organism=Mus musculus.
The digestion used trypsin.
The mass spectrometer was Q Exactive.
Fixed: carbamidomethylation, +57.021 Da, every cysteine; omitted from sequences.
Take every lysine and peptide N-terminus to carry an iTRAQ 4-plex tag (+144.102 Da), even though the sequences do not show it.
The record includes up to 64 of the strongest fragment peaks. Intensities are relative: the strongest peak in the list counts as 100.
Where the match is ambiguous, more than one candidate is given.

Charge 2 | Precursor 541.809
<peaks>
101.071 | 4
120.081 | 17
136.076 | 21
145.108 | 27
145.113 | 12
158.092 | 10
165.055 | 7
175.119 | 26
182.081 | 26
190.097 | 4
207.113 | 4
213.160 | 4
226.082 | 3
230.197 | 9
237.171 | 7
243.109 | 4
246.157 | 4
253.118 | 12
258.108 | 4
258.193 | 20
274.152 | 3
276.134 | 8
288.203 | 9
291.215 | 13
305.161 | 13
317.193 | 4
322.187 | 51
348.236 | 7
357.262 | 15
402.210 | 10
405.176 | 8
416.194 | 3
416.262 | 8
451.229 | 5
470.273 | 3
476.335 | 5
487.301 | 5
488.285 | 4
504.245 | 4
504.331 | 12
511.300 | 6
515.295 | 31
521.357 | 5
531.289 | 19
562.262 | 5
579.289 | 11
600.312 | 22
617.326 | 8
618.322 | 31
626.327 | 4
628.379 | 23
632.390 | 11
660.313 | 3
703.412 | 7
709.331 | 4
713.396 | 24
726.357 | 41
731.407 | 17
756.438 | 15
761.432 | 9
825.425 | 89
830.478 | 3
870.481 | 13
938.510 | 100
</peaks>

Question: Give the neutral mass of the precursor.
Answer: Take the m/z, subtract 1.00728, multiply what remains by 2, and you get 1081.603 Da.

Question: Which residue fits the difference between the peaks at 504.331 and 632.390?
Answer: The gap equals 128.059 and corresponds to glutamine (Q), which has a residue mass of 128.059.

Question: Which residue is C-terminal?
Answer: R, that is, arginine.

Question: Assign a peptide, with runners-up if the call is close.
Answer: IVFQEFR (secure)

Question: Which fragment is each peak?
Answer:
m/z 825.43: y6
m/z 322.19: y2
m/z 726.36: y5
m/z 145.11: whole tag
m/z 175.12: y1
m/z 258.19: b1
m/z 120.08: F immonium
m/z 357.26: b2
m/z 305.16: y2-NH3
m/z 504.33: b3
m/z 632.39: b4
m/z 579.29: y4
m/z 158.09: y1-NH3
m/z 761.43: b5
m/z 230.20: a1
m/z 405.18: FQE internal
m/z 451.23: y3
m/z 562.26: y4-NH3
m/z 476.34: a3
m/z 709.33: y5-NH3
m/z 101.07: Q immonium
m/z 504.25: VFQE internal

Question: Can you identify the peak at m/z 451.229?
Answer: The peak at m/z 451.229 is y3: the last 3 residues (EFR), charge 1+.

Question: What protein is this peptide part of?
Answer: Myosin-10 (Myh10, Q61879), residues 719 to 725 (shared; other genes: 1).

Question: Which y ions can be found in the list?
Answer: y1, y2, y3, y4, y5 and y6.

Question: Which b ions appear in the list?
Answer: b1, b2, b3, b4 and b5.